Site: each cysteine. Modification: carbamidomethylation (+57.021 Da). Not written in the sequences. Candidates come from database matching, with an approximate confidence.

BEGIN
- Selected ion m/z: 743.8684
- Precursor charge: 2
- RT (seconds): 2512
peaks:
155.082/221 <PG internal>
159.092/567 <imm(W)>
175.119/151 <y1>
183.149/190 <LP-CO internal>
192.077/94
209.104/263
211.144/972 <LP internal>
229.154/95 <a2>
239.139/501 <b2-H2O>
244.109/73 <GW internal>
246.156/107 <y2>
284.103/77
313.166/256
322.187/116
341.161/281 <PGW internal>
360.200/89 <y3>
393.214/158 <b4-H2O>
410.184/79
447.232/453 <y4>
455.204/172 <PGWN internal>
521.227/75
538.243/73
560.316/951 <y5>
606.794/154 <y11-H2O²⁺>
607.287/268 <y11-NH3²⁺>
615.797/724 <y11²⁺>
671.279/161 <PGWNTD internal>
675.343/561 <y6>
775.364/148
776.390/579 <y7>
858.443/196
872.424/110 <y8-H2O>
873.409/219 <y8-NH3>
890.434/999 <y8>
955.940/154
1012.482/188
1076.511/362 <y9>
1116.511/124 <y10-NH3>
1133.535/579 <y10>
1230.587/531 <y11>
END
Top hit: [Acetyl]-TLPGWNTDISNAR, 0.99
Mods: acetylation on the N-terminus
Formula: C64H99N19O22
Calculated mass: 1485.7212 Da
Precursor mass error: +0.7 ppm
Intensity explained: 86%
Cleavages seen: 11 of 12
Source protein: Adenylosuccinate synthetase isozyme 2 (ADSS2, P30520)

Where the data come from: Species sampled: Homo sapiens. The proteins were cleaved with trypsin. The experiment used HCD for fragmentation.